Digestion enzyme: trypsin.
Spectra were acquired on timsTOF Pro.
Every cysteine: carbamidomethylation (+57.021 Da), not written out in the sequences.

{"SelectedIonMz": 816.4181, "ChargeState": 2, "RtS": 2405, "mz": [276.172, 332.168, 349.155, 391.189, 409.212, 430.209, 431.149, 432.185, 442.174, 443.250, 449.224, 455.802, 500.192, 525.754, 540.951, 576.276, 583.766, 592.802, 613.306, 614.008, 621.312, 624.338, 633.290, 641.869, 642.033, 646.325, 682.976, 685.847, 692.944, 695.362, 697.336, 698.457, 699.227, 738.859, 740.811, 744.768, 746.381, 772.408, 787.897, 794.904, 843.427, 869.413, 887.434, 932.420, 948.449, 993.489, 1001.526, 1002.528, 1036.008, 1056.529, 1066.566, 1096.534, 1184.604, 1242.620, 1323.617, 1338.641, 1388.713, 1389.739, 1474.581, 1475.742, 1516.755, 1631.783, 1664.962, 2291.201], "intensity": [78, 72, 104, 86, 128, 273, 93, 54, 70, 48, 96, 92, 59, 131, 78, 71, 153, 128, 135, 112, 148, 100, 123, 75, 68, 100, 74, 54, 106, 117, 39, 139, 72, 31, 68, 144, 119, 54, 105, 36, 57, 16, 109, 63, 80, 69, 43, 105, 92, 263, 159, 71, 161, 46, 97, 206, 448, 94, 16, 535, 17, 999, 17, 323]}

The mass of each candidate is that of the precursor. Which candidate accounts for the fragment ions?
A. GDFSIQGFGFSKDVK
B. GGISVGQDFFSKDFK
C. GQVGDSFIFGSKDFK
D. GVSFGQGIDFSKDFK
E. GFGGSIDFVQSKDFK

D: GVSFGQGIDFSKDFK. Ion types: b and y; matched: 1 for A, 4 for B, 4 for C, 12 for D and 5 for E.

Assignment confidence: 90%
Marked peaks:
y2-H2O	276.172
y3	409.212
b5-H2O	430.209
b6	576.276
y10^2+	592.802
y11^2+	621.312
y5	624.338
b7	633.290
y12-H2O^2+	685.847
b8	746.381
y14^2+	787.897
y7-NH3	869.413
y9	1056.529
y10	1184.604
b13	1338.641
y13	1475.742